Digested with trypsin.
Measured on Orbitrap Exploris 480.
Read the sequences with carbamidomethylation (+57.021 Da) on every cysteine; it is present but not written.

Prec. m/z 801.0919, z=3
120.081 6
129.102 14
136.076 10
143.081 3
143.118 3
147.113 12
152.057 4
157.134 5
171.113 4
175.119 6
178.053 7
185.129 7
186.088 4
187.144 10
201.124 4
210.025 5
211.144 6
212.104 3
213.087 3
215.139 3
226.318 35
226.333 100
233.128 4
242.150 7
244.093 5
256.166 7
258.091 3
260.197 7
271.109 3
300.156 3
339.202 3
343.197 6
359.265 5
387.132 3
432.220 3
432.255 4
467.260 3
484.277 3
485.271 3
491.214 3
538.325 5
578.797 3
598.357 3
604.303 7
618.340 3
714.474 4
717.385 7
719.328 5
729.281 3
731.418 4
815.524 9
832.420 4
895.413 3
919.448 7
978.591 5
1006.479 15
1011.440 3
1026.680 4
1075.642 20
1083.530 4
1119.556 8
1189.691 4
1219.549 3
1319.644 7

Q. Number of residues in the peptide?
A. Peptide length = 22 residues.

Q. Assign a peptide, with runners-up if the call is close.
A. AALQTIGEDQGQNPYTELLVLK
Probability correct: 99%

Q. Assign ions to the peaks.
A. 1075.642 (y9), 129.102 (y1-H2O), 147.113 (y1), 136.076 (imm Y), 815.524 (y7), 260.197 (y2), 717.385 (internal-PYTELL), 256.166 (b3), 343.197 (internal-LQT), 978.591 (y8), 359.265 (y3), 538.325 (y9²⁺), 1189.691 (y10), 714.474 (y6), 491.214 (internal-PYTE), 467.260 (b5-H2O), 598.357 (b6), 485.271 (b5), 143.081 (b2), 300.156 (internal-IGE)
Apparently also in the isolation window: LAVEALSSLDGDLSGR [z=2] - 175.119 (y1), 185.129 (b2), 432.255 (y4), 484.277 (b5), 604.303 (y6), 719.328 (y7), 832.420 (y8), 919.448 (y9), 1006.479 (y10), 1119.556 (y11), 1319.644 (y13)